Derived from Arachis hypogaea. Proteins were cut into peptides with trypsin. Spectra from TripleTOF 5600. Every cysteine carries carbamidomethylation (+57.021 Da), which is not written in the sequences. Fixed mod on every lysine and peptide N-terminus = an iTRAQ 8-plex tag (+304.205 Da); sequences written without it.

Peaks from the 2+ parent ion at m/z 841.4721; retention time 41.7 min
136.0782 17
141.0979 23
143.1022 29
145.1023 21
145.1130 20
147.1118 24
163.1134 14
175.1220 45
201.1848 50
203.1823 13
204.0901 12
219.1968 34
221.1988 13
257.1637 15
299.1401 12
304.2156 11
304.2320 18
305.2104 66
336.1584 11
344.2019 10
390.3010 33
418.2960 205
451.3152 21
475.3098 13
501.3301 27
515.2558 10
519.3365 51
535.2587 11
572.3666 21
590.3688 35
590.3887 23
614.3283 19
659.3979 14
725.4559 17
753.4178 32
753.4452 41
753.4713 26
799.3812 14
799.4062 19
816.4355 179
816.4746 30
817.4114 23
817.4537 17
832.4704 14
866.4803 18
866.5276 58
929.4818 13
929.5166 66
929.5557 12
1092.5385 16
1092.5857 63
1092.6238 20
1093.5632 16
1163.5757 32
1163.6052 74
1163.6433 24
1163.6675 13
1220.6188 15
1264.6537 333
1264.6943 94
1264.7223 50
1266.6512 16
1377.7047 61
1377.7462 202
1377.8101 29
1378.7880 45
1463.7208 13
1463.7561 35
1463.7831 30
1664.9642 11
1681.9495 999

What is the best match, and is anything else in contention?
ITAYLPSGGPFVR, 0.99

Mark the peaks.
p 1681.9495
y12 1264.6537
b1 418.2960
y8 816.4355
y11 1163.6052
y9 929.5166
intact tag 305.2104
y10 1092.5857
b5 866.5276
b2 519.3365
y1 175.1220
b4 753.4452
a1 390.3010
b2-18 501.3301
b3 590.3887
b3-18 572.3666
y8-17 799.4062
imm. Y 136.0782
y2-17 257.1637
p-18^2 832.4704

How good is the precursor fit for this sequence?
Error in ppm: -12.4 (calculated m/z 841.4826).